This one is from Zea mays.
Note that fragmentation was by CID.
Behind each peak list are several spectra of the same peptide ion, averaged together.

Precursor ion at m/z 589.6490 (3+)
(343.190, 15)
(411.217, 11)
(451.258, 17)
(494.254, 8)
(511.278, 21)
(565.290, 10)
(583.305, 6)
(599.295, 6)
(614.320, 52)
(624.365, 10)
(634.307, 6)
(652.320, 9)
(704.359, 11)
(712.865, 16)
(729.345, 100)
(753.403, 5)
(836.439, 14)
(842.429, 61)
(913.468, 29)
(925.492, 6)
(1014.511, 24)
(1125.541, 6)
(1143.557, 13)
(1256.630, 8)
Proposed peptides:
  AALSPALETAIDYYLR [99%]
Modified residues: none; Elemental formula: C81H127N19O25; Explained intensity: 92%; Backbone bonds with an ion: 9 of 15; Order not fixed by the main ion series: A1-S4, P5-A6, Y14-R16
Fragment ions:
m/z 343.190: b(4)
m/z 411.217: int(PALE)
m/z 451.258: y(3)
m/z 511.278: b(6)
m/z 583.305: int(PALETA)
m/z 614.320: y(4)
m/z 624.365: b(7)
m/z 704.359: y(12)-NH3(2+)
m/z 712.865: y(12)(2+)
m/z 729.345: y(5)
m/z 753.403: b(8)
m/z 836.439: b(9)-H2O
m/z 842.429: y(6)
m/z 913.468: y(7)
m/z 925.492: b(10)
m/z 1014.511: y(8)
m/z 1125.541: y(9)-H2O
m/z 1143.557: y(9)
m/z 1256.630: y(10)